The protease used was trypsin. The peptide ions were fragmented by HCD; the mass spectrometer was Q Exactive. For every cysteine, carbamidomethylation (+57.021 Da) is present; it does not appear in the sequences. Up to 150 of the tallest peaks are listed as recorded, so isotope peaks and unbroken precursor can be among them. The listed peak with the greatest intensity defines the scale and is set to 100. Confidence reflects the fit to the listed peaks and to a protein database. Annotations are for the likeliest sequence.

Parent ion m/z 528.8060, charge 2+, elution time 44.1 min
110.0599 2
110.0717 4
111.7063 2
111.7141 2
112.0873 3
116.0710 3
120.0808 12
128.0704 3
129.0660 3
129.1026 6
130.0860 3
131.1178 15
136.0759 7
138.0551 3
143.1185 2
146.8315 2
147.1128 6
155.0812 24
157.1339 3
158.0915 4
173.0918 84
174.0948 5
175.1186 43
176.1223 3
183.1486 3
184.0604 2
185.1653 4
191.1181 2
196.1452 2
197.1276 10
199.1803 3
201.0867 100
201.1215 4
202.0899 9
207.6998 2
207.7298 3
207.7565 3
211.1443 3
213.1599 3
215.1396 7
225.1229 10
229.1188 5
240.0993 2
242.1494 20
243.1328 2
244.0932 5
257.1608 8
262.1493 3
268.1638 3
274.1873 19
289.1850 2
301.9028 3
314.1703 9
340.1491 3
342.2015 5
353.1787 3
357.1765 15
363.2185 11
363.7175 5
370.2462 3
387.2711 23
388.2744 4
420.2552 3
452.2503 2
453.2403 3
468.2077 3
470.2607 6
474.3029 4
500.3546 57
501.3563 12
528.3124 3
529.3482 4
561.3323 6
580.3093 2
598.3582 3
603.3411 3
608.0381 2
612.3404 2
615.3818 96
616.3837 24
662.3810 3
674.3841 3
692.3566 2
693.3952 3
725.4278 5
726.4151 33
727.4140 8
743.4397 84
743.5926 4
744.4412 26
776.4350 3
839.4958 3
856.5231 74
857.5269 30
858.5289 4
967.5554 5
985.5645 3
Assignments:
ion	m/z
y1	175.1186
y2	274.1873
y3	387.2711
y4	500.3546
y5	615.3818
y6	743.4397
y7	856.5231
y8	985.5645
b2	201.0867
b3	314.1703
y1-NH3	158.0915
y2-NH3	257.1608
y3-NH3	370.2462
y5-NH3	598.3582
y6-H2O	725.4278
y6-NH3	726.4151
y6-H2O++	363.2185
y7-NH3	839.4958
y7-NH3++	420.2552
y8-H2O	967.5554
a2	173.0918
internal LV-CO	185.1653
internal DL-CO	201.1215
internal LV	213.1599
internal EL-CO	215.1396
internal EL-H2O	225.1229
internal DL	229.1188
internal LQ	242.1494
internal EL	243.1328
internal QD	244.0932
internal DLL	342.2015
internal LQD	357.1765
internal LQDL	470.2607
R-NH3 immonium	112.0873
a2 13C	174.0948
y1 13C	176.1223
b2 13C	202.0899
y6-H2O++ 13C	363.7175
y3 13C	388.2744
y4 13C	501.3563
y5 13C	616.3837
y6-NH3 13C	727.4140
y6 13C	744.4412
y7 13C	857.5269
y7 13C2	858.5289
Possible peptides: {"AELQDLLVR": "confident, 99%"}
Modified residues: none
Chemical formula: C46H81N13O15
Theoretical neutral mass: 1055.5975 Da
Backbone bonds with an ion: 8 of 8
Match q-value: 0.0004
Measured neutral mass: 1055.597 Da
Residues the ladder does not order: none